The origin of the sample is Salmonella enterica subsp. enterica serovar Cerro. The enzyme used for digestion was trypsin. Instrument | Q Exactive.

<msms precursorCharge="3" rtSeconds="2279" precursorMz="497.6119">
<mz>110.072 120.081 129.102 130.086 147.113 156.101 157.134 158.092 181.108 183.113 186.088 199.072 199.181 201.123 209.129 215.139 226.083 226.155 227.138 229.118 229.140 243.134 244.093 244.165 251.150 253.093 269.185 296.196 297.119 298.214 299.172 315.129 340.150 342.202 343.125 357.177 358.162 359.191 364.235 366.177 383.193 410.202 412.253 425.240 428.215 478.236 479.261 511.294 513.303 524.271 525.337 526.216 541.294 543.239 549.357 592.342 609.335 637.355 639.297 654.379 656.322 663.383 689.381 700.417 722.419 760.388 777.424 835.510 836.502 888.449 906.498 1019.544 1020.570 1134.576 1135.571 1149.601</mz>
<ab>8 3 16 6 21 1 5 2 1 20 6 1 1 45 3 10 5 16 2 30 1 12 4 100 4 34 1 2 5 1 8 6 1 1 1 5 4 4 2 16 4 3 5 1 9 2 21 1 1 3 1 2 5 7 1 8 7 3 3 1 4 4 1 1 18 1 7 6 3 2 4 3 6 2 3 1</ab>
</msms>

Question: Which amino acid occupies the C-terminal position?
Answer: It is lysine (K).

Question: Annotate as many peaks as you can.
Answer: {"y1 +K": 147.113, "y2 +P": 244.165, "y3 +D": 359.191, "y5 +IH": 609.335, "y6 +L": 722.419, "y7 +I": 835.510, "b2 +LD": 229.118, "b3 +L": 342.202, "b6 +ENA": 656.322, "y1-H2O": 129.102, "y1-NH3": 130.086, "y2-H2O": 226.155, "y2-NH3": 227.138, "y4-H2O": 478.236, "b6-NH3": 639.297, "a2": 201.123, "int(NA-CO)": 158.092, "int(NA)": 186.088, "int(LE-CO)": 215.139, "int(EN-H2O)": 226.083, "int(LE)": 243.134, "int(EN)": 244.093, "int(IH)": 251.150, "int(HD)": 253.093, "int(ENA-H2O)": 297.119, "int(AIL)": 298.214, "int(NAI)": 299.172, "int(ENA)": 315.129, "int(DLE-H2O)": 340.150, "int(LEN)": 357.177, "int(DLE)": 358.162, "int(LIH)": 364.235, "int(IHD)": 366.177, "int(NAIL)": 412.253, "int(LENA)": 428.215, "int(LIHD)": 479.261, "imm H": 110.072}

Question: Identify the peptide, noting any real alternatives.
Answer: LDLENAILIHDPK
Posterior probability: 0.99

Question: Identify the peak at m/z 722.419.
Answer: mz=722.419; ion=y6; description=the last 6 residues (LIHDPK), charge 1+

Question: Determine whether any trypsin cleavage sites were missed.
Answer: None were missed.

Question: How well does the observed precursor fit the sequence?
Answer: Using the theoretical m/z of 497.6120, one obtains an error of -0.1 ppm.

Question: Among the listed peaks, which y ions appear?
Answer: y1, y2, y3, y5, y6 and y7.